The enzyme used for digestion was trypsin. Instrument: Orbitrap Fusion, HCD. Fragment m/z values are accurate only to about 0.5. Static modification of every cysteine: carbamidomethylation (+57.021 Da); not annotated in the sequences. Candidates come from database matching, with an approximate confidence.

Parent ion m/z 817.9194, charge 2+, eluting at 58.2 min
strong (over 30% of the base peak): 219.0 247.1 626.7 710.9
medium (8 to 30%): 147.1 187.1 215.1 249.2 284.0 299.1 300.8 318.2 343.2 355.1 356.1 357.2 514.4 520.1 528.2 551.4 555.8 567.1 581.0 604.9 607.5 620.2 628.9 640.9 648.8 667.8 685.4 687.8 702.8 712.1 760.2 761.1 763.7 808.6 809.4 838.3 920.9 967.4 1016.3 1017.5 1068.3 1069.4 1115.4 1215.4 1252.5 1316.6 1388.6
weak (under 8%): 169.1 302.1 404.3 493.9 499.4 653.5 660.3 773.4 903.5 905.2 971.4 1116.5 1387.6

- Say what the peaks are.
  147.1 [y1 +K], 404.3 [y3 +AW], 660.3 [y5 +QQ], 773.4 [y6 +I], 1016.3 [y8 +NE], 1115.4 [y9 +V], 1252.5 [y10 +H], 626.7 [y10++], 710.9 [y12++ +PA], 760.2 [y13++ +V], 215.1 [b2 +DV], 520.1 [b5 +PAH], 187.1 [a2], 284.0 [a3], 355.1 [a4], 808.6 [parent-H2O++], 1017.5 [y8 isotope], 1116.5 [y9 isotope]

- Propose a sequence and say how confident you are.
  DVPAHVNEIQQAWK (confident)

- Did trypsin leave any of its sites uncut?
  None were missed.

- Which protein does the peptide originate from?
  DUF4300 domain-containing protein (HMPREF0389_00705, D6GPT2), residues 181 to 194.

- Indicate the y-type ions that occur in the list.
  y1, y3, y5, y6, y8, y9, y10, y12 and y13.